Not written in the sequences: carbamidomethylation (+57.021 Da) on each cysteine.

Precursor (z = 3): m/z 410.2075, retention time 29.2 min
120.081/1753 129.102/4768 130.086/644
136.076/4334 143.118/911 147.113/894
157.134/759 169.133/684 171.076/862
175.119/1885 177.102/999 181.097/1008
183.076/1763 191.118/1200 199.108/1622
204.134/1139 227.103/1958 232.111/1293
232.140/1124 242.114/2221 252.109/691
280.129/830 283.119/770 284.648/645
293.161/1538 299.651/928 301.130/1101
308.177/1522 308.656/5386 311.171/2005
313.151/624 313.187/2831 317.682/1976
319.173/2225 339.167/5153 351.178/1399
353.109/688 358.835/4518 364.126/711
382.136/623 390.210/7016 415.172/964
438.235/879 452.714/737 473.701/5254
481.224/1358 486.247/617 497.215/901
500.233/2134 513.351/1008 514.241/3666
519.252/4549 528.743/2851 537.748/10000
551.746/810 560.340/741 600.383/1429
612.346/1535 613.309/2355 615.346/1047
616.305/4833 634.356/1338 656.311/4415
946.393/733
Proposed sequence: VNH[+15.9949]FVPEAGSR
Confidence: 40%
Precursor neutral mass: 1227.601 Da
Peak assignments: y4 (390.210), y6++ (308.656), y6 (616.305), y5 (519.252), b4 (514.241), b5 (613.309), y3 (319.173), y1 (175.119), immonium F (120.081), internal NH[+15.9949]F (415.172), y6-H2O++ (299.651), b4-NH3 (497.215), a4 (486.247)

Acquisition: Sample origin: Homo sapiens. The protease used was trypsin. How were the spectra acquired? On Orbitrap Fusion Lumos, using HCD.